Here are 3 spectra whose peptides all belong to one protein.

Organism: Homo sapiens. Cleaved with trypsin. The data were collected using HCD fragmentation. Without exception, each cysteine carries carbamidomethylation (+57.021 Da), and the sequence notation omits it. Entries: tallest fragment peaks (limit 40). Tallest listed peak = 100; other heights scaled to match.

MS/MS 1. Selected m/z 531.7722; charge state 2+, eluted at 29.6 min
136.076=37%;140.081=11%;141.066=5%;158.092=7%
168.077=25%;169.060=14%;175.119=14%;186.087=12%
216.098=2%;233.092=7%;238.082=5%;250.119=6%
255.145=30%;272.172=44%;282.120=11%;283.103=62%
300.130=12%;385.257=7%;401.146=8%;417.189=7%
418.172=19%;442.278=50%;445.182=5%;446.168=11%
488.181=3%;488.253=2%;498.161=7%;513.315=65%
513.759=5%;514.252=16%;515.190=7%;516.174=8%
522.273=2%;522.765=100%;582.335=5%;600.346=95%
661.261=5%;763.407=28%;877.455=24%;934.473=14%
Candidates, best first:
#1 QGNYSAGLPR (confidence 0.99)
Fragment annotation:
136.076=37% [imm(Y)];140.081=11% [n/a];141.066=5% [n/a];158.092=7% [a2]
168.077=25% [b2-H2O];169.060=14% [b2-NH3];175.119=14% [y1];186.087=12% [b2]
216.098=2% [SAG internal];233.092=7% [n/a];238.082=5% [n/a];250.119=6% [n/a]
255.145=30% [y2-NH3];272.172=44% [y2];282.120=11% [b3-H2O];283.103=62% [b3-NH3]
300.130=12% [b3];385.257=7% [y3];401.146=8% [n/a];417.189=7% [n/a]
418.172=19% [n/a];442.278=50% [y4];445.182=5% [b4-H2O];446.168=11% [b4-NH3]
488.181=3% [n/a];488.253=2% [n/a];498.161=7% [n/a];513.315=65% [y5]
513.759=5% [n/a];514.252=16% [n/a];515.190=7% [n/a];516.174=8% [n/a]
522.273=2% [n/a];522.765=100% [parent-H2O²⁺];582.335=5% [y6-H2O];600.346=95% [y6]
661.261=5% [b7-NH3];763.407=28% [y7];877.455=24% [y8];934.473=14% [y9]

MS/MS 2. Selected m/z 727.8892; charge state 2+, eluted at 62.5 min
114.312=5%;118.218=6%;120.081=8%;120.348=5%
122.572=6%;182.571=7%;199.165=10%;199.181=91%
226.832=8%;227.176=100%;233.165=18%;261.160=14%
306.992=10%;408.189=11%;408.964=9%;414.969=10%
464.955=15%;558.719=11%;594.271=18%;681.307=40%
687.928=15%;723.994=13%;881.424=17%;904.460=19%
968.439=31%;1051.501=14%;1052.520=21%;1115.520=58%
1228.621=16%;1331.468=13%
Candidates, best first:
#1 LLIFSSISWM[Oxidation]GGK (confidence 0.99)
Fragment annotation:
114.312=5% [n/a];118.218=6% [n/a];120.081=8% [imm(F)];120.348=5% [n/a]
122.572=6% [n/a];182.571=7% [n/a];199.165=10% [n/a];199.181=91% [a2]
226.832=8% [n/a];227.176=100% [b2];233.165=18% [n/a];261.160=14% [y3]
306.992=10% [n/a];408.189=11% [y4];408.964=9% [n/a];414.969=10% [n/a]
464.955=15% [n/a];558.719=11% [n/a];594.271=18% [y5];681.307=40% [y6]
687.928=15% [n/a];723.994=13% [n/a];881.424=17% [y8];904.460=19% [n/a]
968.439=31% [y9];1051.501=14% [n/a];1052.520=21% [n/a];1115.520=58% [y10]
1228.621=16% [y11];1331.468=13% [n/a]

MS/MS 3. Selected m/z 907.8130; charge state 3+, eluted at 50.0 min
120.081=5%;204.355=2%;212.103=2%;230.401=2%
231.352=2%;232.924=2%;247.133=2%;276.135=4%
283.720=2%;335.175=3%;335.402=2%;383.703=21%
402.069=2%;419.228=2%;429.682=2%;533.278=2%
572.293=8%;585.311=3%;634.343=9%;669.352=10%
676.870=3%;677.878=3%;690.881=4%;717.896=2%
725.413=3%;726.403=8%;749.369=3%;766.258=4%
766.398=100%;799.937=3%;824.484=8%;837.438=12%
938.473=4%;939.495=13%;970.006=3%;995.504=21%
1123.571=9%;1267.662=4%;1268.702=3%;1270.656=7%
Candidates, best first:
#1 FRNPPLVN[Deamidated]GSLALAFQGTAPPPNWR (confidence 0.99)
Fragment annotation:
120.081=5% [imm(F)];204.355=2% [n/a];212.103=2% [NP internal];230.401=2% [n/a]
231.352=2% [n/a];232.924=2% [n/a];247.133=2% [n/a];276.135=4% [FQ internal]
283.720=2% [n/a];335.175=3% [y5²⁺];335.402=2% [n/a];383.703=21% [y6²⁺]
402.069=2% [n/a];419.228=2% [y7²⁺];429.682=2% [n/a];533.278=2% [b10-H2O²⁺]
572.293=8% [y4];585.311=3% [n/a];634.343=9% [b12²⁺];669.352=10% [y5]
676.870=3% [n/a];677.878=3% [n/a];690.881=4% [b13²⁺];717.896=2% [b14-NH3²⁺]
725.413=3% [b6];726.403=8% [b14²⁺];749.369=3% [y6-NH3];766.258=4% [n/a]
766.398=100% [y6];799.937=3% [b15²⁺];824.484=8% [b7];837.438=12% [y7]
938.473=4% [y8];939.495=13% [b8];970.006=3% [b19-NH3²⁺];995.504=21% [y9]
1123.571=9% [y10];1267.662=4% [b12];1268.702=3% [n/a];1270.656=7% [y11]

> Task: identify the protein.
Cell cycle control protein 50B (TMEM30B, Q3MIR4).

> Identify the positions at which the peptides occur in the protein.
FRNPPLVNGSLALAFQGTAPPPNWR (206-230), QGNYSAGLPR (271-280), LLIFSSISWMGGK (301-313).

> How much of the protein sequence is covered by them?
Of 351 residues, they cover 48 (14%).